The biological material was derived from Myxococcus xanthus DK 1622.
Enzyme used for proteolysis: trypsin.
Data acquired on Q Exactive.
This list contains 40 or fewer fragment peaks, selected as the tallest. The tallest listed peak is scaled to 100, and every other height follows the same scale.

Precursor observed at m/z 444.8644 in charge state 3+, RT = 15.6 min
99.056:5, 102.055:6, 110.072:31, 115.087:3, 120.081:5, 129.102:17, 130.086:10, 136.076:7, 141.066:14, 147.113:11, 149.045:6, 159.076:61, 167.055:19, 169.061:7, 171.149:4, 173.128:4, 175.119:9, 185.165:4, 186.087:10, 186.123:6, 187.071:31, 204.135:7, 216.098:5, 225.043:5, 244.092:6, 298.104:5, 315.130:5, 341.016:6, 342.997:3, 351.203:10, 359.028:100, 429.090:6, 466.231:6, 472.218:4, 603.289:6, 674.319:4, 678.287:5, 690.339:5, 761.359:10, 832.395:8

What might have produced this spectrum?
DAANEASAHDFGK (prob. 0.99)

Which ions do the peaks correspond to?
imm E at 102.055, imm H at 110.072, imm F at 120.081, y1-H2O at 129.102, y1-NH3 at 130.086, y1 at 147.113, a2 at 159.076, b2-H2O at 169.061, int(AN) at 186.087, y2-H2O at 186.123, b2 at 187.071, y2 at 204.135, int(NE-CO) at 216.098, int(NE) at 244.092, int(ANE) at 315.130, y3 at 351.203, y4 at 466.231, y9-H2O++ at 472.218, y5 at 603.289, y6 at 674.319, y7 at 761.359, y8 at 832.395